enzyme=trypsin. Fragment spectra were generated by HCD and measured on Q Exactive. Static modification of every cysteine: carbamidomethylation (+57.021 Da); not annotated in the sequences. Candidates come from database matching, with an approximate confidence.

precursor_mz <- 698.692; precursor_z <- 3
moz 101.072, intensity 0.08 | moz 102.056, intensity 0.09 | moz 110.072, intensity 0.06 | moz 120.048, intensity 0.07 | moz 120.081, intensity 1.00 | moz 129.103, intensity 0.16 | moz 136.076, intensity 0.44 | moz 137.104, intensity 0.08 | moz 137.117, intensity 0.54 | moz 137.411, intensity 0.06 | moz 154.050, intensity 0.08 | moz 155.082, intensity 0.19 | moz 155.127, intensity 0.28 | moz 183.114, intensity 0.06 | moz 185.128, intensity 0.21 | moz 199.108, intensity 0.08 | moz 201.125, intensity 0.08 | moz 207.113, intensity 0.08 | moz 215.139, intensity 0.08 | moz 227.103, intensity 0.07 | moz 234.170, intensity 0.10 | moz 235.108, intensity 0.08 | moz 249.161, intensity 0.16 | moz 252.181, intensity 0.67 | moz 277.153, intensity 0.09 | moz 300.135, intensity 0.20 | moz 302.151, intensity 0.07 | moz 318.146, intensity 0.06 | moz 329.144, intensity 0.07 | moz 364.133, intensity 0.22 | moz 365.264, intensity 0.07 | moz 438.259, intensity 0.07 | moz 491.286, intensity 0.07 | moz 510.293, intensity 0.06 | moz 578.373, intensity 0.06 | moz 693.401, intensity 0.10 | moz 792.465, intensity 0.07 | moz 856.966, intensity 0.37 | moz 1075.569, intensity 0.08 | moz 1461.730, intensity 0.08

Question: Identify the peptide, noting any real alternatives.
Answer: FSM(+15.99)PGFK(+8.01)AEGPEVDVNLPK(+8.01) (very strong, 99%)

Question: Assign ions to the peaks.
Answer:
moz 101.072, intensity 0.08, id ? | moz 102.056, intensity 0.09, id imm(E) | moz 110.072, intensity 0.06, id ? | moz 120.048, intensity 0.07, id ? | moz 120.081, intensity 1.00, id imm(F) | moz 129.103, intensity 0.16, id ? | moz 136.076, intensity 0.44, id ? | moz 137.104, intensity 0.08, id ? | moz 137.117, intensity 0.54, id y1-H2O | moz 137.411, intensity 0.06, id ? | moz 154.050, intensity 0.08, id ? | moz 155.082, intensity 0.19, id int. PG | moz 155.127, intensity 0.28, id y1 | moz 183.114, intensity 0.06, id ? | moz 185.128, intensity 0.21, id ? | moz 199.108, intensity 0.08, id int. PE-CO | moz 201.125, intensity 0.08, id ? | moz 207.113, intensity 0.08, id a2 | moz 215.139, intensity 0.08, id ? | moz 227.103, intensity 0.07, id int. PE | moz 234.170, intensity 0.10, id y2-H2O | moz 235.108, intensity 0.08, id b2 | moz 249.161, intensity 0.16, id ? | moz 252.181, intensity 0.67, id y2 | moz 277.153, intensity 0.09, id ? | moz 300.135, intensity 0.20, id ? | moz 302.151, intensity 0.07, id int. PGF | moz 318.146, intensity 0.06, id b3-CH4SO | moz 329.144, intensity 0.07, id int. DVN | moz 364.133, intensity 0.22, id b3-H2O | moz 365.264, intensity 0.07, id y3 | moz 438.259, intensity 0.07, id int. PGFK(+8.01) | moz 491.286, intensity 0.07, id ? | moz 510.293, intensity 0.06, id ? | moz 578.373, intensity 0.06, id y5 | moz 693.401, intensity 0.10, id y6 | moz 792.465, intensity 0.07, id y7 | moz 856.966, intensity 0.37, id y16++ | moz 1075.569, intensity 0.08, id y10 | moz 1461.730, intensity 0.08, id ?

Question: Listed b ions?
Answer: b2.

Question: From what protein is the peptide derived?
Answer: Neuroblast differentiation-associated protein AHNAK (AHNAK, Q09666, Homo sapiens), residues 885 to 903.